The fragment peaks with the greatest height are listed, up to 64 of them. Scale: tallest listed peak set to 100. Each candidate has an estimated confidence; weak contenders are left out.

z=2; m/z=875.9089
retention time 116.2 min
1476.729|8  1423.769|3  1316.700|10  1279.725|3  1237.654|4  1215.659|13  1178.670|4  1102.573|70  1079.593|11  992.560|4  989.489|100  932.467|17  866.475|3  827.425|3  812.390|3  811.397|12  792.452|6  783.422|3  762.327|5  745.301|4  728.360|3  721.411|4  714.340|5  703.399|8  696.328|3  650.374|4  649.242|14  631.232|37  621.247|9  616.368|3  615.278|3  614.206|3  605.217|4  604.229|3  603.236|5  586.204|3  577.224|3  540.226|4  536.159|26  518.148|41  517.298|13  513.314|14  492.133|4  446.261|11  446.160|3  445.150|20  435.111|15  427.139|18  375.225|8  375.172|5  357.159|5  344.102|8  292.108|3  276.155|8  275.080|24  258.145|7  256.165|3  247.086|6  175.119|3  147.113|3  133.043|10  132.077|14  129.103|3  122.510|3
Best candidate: [+57.0215]-GC[+57.0215]C[+57.0215]TIIGGGDSVAAVEK
Probability: 0.90
Modified residues: carbamidomethylation on the N-terminus, carbamidomethylation on C2 and carbamidomethylation on C3
Elemental formula: C70H119N21O27S2
Error: +0.4 ppm
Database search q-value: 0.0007
Annotated peaks: y1-H2O (129.103) | immonium C(cam) (133.043) | y1 (147.113) | a2 (247.086) | y2-H2O (258.145) | b2 (275.080) | y2 (276.155) | internal C[+57.0215]TI-H2O (357.159) | internal C[+57.0215]TI (375.172) | y3 (375.225) | b3 (435.111) | y4 (446.261) | y5 (517.298) | b4-H2O (518.148) | b4 (536.159) | y6 (616.368) | a5 (621.247) | b5-H2O (631.232) | b5 (649.242) | y7 (703.399) | b6 (762.327) | y10 (932.467) | y11 (989.489) | y12 (1102.573) | y13 (1215.659) | y14 (1316.700) | y15 (1476.729)

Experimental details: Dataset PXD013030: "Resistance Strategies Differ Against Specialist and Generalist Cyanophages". For digestion, trypsin was used. Fragmentation was carried out by HCD, with Q Exactive as the instrument.